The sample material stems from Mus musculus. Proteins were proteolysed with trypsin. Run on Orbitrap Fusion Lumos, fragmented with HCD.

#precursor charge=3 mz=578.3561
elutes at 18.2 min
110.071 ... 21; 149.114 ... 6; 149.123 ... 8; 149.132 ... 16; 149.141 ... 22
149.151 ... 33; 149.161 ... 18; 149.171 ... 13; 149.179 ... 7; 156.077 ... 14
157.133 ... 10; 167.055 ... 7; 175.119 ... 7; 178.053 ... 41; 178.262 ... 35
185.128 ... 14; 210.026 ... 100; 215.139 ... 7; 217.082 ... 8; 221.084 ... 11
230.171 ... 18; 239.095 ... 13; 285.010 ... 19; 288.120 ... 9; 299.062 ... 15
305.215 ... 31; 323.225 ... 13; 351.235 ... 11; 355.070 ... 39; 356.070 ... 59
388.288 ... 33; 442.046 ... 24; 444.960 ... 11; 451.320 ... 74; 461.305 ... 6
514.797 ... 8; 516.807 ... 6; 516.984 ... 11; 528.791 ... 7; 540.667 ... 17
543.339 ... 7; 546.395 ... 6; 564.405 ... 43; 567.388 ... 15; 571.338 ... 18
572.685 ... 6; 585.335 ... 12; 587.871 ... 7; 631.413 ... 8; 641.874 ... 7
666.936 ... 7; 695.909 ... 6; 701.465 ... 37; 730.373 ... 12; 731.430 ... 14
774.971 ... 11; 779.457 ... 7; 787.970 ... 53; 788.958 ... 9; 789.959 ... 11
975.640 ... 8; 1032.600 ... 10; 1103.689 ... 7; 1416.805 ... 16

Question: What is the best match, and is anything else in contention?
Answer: IASEAQK[+304.2071]HLK[+304.2071] (confident)

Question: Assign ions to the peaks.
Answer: 451.320 (y1), 564.405 (y2), 701.465 (y3), 351.235 (y3²⁺), 567.388 (y4²⁺), 631.413 (y5²⁺), 666.936 (y6²⁺), 774.971 (y8²⁺), 516.984 (y8³⁺), 540.667 (y9³⁺), 185.128 (b2), 1032.600 (b7), 516.807 (b7²⁺), 585.335 (b8²⁺), 641.874 (b9²⁺), 546.395 (y2-H2O), 157.133 (a2), 572.685 (p-NH3³⁺), 288.120 (int. ASE), 110.071 (H immonium), 305.215 (tag ion)